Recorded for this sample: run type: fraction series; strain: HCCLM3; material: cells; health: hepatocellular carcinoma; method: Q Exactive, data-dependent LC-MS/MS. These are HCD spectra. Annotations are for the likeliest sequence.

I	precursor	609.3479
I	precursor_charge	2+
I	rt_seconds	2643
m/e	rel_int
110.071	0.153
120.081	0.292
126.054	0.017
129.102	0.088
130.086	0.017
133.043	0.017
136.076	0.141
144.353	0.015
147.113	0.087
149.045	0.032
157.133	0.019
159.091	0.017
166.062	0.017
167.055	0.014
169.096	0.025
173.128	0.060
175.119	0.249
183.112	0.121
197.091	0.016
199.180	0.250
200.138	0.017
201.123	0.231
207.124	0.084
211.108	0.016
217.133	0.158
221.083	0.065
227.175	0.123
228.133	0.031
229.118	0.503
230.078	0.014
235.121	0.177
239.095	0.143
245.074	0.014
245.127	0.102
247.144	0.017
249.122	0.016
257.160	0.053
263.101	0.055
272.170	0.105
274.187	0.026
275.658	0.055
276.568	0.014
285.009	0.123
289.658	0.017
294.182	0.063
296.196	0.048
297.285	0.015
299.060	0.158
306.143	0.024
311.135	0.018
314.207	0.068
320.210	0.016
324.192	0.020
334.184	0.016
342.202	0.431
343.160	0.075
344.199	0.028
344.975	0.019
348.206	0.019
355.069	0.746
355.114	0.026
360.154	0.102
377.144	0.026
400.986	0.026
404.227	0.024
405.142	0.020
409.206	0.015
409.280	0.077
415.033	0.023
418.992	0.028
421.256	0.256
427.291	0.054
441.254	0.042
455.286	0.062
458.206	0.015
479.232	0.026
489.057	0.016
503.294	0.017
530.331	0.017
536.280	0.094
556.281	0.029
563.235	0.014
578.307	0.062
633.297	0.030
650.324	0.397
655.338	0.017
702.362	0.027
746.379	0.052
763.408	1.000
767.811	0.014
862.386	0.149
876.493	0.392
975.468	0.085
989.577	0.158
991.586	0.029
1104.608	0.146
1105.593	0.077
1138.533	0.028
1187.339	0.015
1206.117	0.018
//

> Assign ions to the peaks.
175.119: y1, 274.187: y2, 421.256: y3, 536.280: y4, 650.324: y5, 763.408: y6, 876.493: y7, 989.577: y8, 1104.608: y9, 229.118: b2, 342.202: b3, 455.286: b4, 257.160: y2-NH3, 404.227: y3-NH3, 633.297: y5-NH3, 746.379: y6-NH3, 211.108: b2-H2O, 324.192: b3-H2O, 201.123: a2, 314.207: a3, 427.291: a4, 199.180: LI-CO internal, 200.138: LN-CO internal, 227.175: LI internal, 228.133: LN internal, 230.078: ND internal, 247.144: FV internal, 263.101: DF internal, 343.160: LND internal, 377.144: NDF internal, 120.081: immonium F

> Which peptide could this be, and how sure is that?
LDLILNDFVR
Conf.: 0.99
Next best: none

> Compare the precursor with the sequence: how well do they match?
Referenced to the computed m/z of 609.3481, the error is -0.3 ppm.

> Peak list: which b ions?
b2, b3 and b4.